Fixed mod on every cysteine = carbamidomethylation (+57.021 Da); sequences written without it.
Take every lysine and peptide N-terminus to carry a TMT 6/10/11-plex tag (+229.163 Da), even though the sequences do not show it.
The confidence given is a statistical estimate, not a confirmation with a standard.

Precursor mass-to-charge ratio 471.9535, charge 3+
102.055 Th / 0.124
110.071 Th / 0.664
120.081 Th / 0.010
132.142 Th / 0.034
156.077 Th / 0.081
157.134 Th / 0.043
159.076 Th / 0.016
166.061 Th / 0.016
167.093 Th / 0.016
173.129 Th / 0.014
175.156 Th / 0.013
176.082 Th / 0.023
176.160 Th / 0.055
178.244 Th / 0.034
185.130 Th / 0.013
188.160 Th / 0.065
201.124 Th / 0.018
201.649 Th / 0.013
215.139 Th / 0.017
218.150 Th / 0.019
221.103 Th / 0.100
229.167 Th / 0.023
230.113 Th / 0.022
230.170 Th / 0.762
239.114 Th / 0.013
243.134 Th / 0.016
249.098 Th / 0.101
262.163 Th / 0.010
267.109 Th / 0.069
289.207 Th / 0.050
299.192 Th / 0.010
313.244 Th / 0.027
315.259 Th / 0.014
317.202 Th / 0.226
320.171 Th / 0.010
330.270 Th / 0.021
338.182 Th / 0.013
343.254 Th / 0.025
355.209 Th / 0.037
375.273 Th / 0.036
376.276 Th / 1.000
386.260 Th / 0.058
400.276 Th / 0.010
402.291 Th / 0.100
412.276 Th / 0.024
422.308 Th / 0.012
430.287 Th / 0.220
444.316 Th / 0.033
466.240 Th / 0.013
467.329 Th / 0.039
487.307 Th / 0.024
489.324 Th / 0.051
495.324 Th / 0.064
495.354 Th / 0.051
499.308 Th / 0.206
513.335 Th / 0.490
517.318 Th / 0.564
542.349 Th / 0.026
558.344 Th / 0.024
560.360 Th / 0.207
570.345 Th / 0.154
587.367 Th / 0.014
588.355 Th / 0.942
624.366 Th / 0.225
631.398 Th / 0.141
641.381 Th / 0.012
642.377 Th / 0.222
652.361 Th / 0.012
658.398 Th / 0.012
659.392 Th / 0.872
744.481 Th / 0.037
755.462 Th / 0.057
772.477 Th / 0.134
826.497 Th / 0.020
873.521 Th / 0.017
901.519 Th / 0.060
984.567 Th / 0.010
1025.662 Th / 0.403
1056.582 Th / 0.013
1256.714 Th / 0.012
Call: SISAALEHK (99%)
Elemental formula: C57[13C]8H110N14[15N]2O18
Theoretical neutral mass: 1412.8393 Da
Intensity explained: 85%
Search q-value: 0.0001
Source protein: Apolipoprotein B-100 (APOB, P04114)
Location: 1959-1967
Organism: Homo sapiens
Neutral mass: 1412.839 Da
Residues the ladder does not order: none
Interpreted peaks: 376.276 = y1 | 513.335 = y2 | 642.377 = y3 | 755.462 = y4 | 826.497 = y5 | 984.567 = y7 | 317.202 = b1 | 430.287 = b2 | 517.318 = b3 | 588.355 = b4 | 659.392 = b5 | 772.477 = b6 | 901.519 = b7 | 495.324 = y2-H2O | 624.366 = y3-H2O | 412.276 = b2-H2O | 499.308 = b3-H2O | 570.345 = b4-H2O | 641.381 = b5-H2O | 289.207 = a1 | 402.291 = a2 | 489.324 = a3 | 560.360 = a4 | 631.398 = a5 | 744.481 = a6 | 873.521 = a7 | 157.134 = int AL-CO | 159.076 = int SA | 173.129 = int IS-CO | 185.130 = int AL | 201.124 = int IS | 215.139 = int LE-CO | 230.113 = int SAA | 239.114 = int EH-CO | 243.134 = int LE | 249.098 = int EH-H2O | 267.109 = int EH | 102.055 = immonium E | 110.071 = immonium H | 230.170 = tag ion

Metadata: Species sampled: Homo sapiens. Sample conditions: material: secretome (cell culture supernatant). Proteolysis: trypsin. The data come from Q Exactive.